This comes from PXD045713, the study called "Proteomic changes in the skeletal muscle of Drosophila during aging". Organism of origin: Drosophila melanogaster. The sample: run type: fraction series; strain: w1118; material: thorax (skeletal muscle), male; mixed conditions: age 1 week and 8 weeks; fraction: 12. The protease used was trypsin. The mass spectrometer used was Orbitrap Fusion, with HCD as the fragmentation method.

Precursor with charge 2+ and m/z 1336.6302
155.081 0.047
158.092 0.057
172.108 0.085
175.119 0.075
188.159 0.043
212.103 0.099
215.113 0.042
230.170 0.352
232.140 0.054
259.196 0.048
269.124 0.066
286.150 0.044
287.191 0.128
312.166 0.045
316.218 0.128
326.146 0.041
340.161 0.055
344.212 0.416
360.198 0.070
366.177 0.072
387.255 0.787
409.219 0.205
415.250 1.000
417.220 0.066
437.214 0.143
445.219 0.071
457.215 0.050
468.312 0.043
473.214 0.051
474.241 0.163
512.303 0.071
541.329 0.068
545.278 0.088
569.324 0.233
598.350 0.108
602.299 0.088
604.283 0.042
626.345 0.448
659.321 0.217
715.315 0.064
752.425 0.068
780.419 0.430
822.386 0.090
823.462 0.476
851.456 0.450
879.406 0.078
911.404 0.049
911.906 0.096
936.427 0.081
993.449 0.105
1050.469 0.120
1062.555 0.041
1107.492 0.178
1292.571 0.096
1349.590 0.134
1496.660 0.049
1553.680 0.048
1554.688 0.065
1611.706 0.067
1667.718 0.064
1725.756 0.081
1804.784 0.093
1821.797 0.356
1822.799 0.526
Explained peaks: 155.081 (int. PG); 158.092 (y1-NH3); 175.119 (y1); 212.103 (int. PGG); 215.113 (y2-NH3); 230.170 (cleaved tag); 232.140 (y2); 259.196 (a1); 269.124 (int. GGPG); 286.150 (y3-NH3); 287.191 (b1); 316.218 (a2); 326.146 (int. PGGGG); 344.212 (b2); 360.198 (y4); 366.177 (int. PGGPG); 387.255 (a3); 415.250 (b3); 417.220 (y5); 437.214 (int. PGGPGA); 457.215 (y6-NH3); 473.214 (int. PGGGGF); 474.241 (y6); 512.303 (b4); 541.329 (a5); 545.278 (y7); 569.324 (b5); 598.350 (a6); 602.299 (y8); 626.345 (b6); 659.321 (y9); 752.425 (a8); 780.419 (b8); 822.386 (y10); 823.462 (a9); 851.456 (b9); 879.406 (y11); 911.404 (y24++); 911.906 (y24++ iso1); 936.427 (y12); 993.449 (y13); 1050.469 (y14); 1062.555 (b12); 1107.492 (y15); 1292.571 (y17); 1349.590 (y18); 1496.660 (y19); 1553.680 (y20); 1554.688 (y20 iso1); 1667.718 (y22); 1804.784 (y24-NH3); 1821.797 (y24); 1822.799 (y24 iso1)
Best candidate: (+229.16)-GGAPGGPGAPGGGGFGGQGGGGGYGGAGGGAGR
Confidence: near certain
Not ruled out: n/a
Elemental formula: C108[13C]4H167N38[15N]O38 | Calculated monoisotopic mass: 2671.2439 Da | Precursor error: +0.7 ppm | Bonds covered: 28 of 32 | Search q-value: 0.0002 | Residues whose order the peaks leave open: P7-G8, P10-G11, G17-Q18, G30-A31